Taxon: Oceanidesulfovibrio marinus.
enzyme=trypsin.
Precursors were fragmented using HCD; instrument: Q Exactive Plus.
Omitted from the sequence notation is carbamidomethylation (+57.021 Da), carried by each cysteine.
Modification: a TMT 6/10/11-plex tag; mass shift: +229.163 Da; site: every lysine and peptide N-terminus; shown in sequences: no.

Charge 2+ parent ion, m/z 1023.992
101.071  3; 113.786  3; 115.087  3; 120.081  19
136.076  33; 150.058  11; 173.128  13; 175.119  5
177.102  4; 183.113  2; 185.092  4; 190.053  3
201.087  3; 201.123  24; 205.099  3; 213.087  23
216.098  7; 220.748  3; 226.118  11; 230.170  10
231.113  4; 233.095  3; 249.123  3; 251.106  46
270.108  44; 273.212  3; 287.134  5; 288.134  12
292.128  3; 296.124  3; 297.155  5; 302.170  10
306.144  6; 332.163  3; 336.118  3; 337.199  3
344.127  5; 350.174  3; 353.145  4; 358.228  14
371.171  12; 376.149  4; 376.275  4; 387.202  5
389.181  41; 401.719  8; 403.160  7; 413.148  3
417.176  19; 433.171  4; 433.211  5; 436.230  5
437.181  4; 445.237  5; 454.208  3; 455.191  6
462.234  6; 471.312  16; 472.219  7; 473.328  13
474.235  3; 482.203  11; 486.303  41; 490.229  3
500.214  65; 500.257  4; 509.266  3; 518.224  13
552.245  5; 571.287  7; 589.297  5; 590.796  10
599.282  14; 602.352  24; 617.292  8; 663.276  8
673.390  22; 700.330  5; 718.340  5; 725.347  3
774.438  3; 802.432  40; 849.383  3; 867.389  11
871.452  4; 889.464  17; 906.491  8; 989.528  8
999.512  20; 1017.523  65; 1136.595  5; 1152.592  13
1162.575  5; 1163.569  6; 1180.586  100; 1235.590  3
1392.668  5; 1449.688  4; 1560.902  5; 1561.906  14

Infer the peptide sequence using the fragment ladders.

The 2+ precursor ion, m/z 1023.992, has neutral mass 2045.969 Da.

From a start of water plus a proton (19.018), the y ions read from the C-terminal end:
y1 150.058: +131.040 = M
y2 251.106: +101.048 = T
y3 350.174: +99.068 = V
y 867.389: +517.215 = a gap that this step does not resolve
From the end of the y ladder to the whole peptide (MH+): 1179.59 = a gap that this step does not resolve

b series | from N-terminus | start H+ (1.007):
b1 358.228: +357.221 = Q with the terminal +229.16
b2 471.312: +113.084 = L/I
b3 602.352: +131.040 = M
b4 673.390: +71.038 = A
b5 802.432: +129.042 = E
b6 889.464: +87.032 = S
b7 1017.523: +128.059 = Q
b8 1180.586: +163.063 = Y
b10 1392.668: +212.082 = possibly D + P (order not shown)
b11 1449.688: +57.020 = G

b 1449.688 plus y 350.174 differs from the neutral mass plus two protons by 248.12 = possibly F + T (order not shown)

These singly charged ions give only part of the sequence: QLMAESQY<gap 212.082>G<gap 248.12>VTM. Mass does not tell L from I, so L stands for either.

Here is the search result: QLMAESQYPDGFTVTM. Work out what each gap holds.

PD accounts for the 212.082 gap (calc. 212.080).
FT accounts for the 248.12 gap (calc. 248.116).
Its calculated mass is 2045.964 Da, and the precursor gives 2045.969.

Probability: 99%
Fragment ions:
101.071  imm(Q)
120.081  imm(F)
136.076  imm(Y)
150.058  y1
173.128  int. TV-CO
177.102  int. GF-CO
183.113  int. TV-H2O
185.092  int. PD-CO
201.087  int. AE
201.123  int. TV
205.099  int. GF
213.087  int. PD
216.098  int. SQ
230.170  whole tag
231.113  int. FT-H2O
233.095  y2-H2O
249.123  int. FT
251.106  y2
270.108  int. PDG
288.134  int. GFT-H2O
292.128  int. QY
302.170  int. TVT
306.144  int. GFT
332.163  y3-H2O
350.174  y3
358.228  b1
376.149  int. YPD
389.181  int. QYP
417.176  int. PDGF
433.171  int. YPDG
433.211  y4-H2O
471.312  b2
518.224  int. PDGFT
602.352  b3
617.292  int. PDGFTV
673.390  b4
774.438  a5
802.432  b5
849.383  y8-H2O
867.389  y8
871.452  b6-H2O
889.464  b6
989.528  a7
999.512  b7-H2O
1017.523  b7
1152.592  a8
1162.575  b8-H2O
1163.569  b8-NH3
1180.586  b8
1392.668  b10
1449.688  b11